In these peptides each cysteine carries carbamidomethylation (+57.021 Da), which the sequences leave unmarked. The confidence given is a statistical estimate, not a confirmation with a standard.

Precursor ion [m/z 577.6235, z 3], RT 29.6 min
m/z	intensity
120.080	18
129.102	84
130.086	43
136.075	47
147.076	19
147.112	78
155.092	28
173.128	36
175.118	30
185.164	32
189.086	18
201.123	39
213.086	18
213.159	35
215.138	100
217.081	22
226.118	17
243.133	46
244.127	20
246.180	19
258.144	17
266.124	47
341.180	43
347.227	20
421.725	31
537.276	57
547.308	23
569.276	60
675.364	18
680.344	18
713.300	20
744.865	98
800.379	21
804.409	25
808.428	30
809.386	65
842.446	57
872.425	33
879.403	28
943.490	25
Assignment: LEEERQAAEQAETVK
Certainty: 0.99
Other candidates: none in contention
Modified residues: none
Chemical formula: C71H119N21O29
Monoisotopic mass: 1729.8483 Da
Error: +0.2 ppm
Protein match: Probable ATP-dependent RNA helicase DDX46 (DDX46, A0A671Y5G7)
Taxon: Sparus aurata
Observed mass: 1729.849 Da
Residues the ladder does not order: E4-A8, A11-E12
Annotation: y(1) = 147.112 | y(2) = 246.180 | y(3) = 347.227 | y(5) = 547.308 | y(6) = 675.364 | y(7) = 804.409 | y(12) 2+ = 680.344 | y(13) 2+ = 744.865 | y(14) 2+ = 809.386 | b(2) = 243.133 | y(1)-H2O = 129.102 | y(1)-NH3 = 130.086 | y(14)-H2O 2+ = 800.379 | a(2) = 215.138

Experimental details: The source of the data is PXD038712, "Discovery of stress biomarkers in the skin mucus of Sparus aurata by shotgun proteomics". Organism: Sparus aurata. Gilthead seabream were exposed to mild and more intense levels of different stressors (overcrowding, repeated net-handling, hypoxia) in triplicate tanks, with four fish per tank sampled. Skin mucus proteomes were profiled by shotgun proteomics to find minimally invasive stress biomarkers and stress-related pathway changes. Enzyme: trypsin. Spectra from Q Exactive.